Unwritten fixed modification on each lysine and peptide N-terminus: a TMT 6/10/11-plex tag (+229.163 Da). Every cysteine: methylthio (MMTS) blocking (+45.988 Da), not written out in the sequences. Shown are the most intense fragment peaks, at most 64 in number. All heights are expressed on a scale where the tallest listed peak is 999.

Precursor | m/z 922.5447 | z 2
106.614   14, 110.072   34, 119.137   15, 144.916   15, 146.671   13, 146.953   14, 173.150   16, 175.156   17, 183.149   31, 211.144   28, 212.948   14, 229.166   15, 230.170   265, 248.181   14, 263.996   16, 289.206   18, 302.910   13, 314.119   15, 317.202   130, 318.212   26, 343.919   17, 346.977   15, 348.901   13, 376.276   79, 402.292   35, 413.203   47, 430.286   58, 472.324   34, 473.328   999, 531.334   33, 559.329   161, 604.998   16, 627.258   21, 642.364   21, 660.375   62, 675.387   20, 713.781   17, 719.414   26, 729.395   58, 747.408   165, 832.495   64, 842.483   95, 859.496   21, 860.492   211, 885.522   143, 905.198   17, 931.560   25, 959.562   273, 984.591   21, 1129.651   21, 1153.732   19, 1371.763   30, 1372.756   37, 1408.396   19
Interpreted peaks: 376.276 = y1; 473.328 = y2; 675.387 = y4; 885.522 = y6; 984.591 = y7; 317.202 = b1; 430.286 = b2; 559.329 = b3; 660.375 = b4; 747.408 = b5; 860.492 = b6; 959.562 = b7; 1371.763 = b11; 642.364 = b4-H2O; 729.395 = b5-H2O; 842.483 = b6-H2O; 289.206 = a1; 402.292 = a2; 531.334 = a3; 719.414 = a5; 832.495 = a6; 931.560 = a7; 183.149 = internal PL-CO; 211.144 = internal PL; 413.203 = internal PLSD; 230.170 = whole tag; 1372.756 = b11 isotope
Ranked matches: {"SLETSLVPLSDPK": "99%"}
Mods: only the fixed ones; Chemical formula: C77[13C]8H144N16[15N]2O26; Share of listed intensity explained: 87%; Cleavages seen: 10 of 12; Species: Oryctolagus cuniculus; Order taken from the database: P8-L9, S10-D11

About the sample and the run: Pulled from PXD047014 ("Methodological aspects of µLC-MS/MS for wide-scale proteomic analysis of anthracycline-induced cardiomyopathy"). Sample organism: Oryctolagus cuniculus. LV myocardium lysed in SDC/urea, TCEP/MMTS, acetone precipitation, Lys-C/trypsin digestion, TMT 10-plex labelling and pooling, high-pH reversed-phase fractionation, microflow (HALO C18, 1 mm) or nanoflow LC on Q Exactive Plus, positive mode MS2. The proteins underwent trypsin digestion. Frag. method: HCD.